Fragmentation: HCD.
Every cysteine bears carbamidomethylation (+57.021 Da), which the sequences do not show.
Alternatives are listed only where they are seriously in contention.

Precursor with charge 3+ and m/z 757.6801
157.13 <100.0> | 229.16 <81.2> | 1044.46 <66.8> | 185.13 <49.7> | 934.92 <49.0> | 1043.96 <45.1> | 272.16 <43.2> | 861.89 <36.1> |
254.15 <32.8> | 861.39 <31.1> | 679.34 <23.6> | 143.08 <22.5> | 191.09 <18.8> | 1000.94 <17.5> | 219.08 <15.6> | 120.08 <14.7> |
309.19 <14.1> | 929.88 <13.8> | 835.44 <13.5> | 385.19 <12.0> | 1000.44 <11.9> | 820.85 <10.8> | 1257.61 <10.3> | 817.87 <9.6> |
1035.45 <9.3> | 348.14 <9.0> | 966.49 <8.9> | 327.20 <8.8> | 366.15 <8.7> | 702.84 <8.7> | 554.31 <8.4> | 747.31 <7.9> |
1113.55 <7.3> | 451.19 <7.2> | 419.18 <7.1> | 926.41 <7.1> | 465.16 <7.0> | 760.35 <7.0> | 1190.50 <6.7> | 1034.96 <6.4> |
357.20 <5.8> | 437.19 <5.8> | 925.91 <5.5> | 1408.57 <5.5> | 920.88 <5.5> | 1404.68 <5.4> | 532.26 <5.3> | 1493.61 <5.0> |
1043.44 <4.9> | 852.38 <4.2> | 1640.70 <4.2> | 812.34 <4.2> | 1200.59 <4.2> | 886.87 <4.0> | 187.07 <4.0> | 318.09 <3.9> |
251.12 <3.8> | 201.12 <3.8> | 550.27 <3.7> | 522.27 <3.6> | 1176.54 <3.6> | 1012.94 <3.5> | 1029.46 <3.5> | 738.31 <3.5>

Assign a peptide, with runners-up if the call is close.
ALSMFSDDFGSFMRPHSEPL (0.99)

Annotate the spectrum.
120.08	immonium F
157.13	a2
185.13	b2
191.09	int. SM-CO
201.12	int. LS
219.08	int. SM
229.16	y2
254.15	b3-H2O
272.16	b3
318.09	int. SDD
348.14	int. SMF-H2O
366.15	int. SMF
385.19	b4-H2O
451.19	int. PHSE
465.16	int. FSDD
522.27	a5
532.26	b5-H2O
550.27	b5
679.34	y6
702.84	y12++
760.35	y13++
817.87	y14++
835.44	y7
852.38	y15-H2O++
861.39	y15++
861.89	y15++ iso1
925.91	y16-H2O++
926.41	y16-NH3++
934.92	y16++
966.49	y8
1000.44	y17++
1000.94	y17++ iso1
1012.94	b18-H2O++
1034.96	y18-H2O++
1035.45	y18-NH3++
1043.96	y18++
1044.46	y18++ iso1
1113.55	y9
1200.59	y10
1257.61	y11
1404.68	y12

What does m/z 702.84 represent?
m/z 702.84 corresponds to y12++, i.e. the last 12 residues (FGSFMRPHSEPL), charge 2+.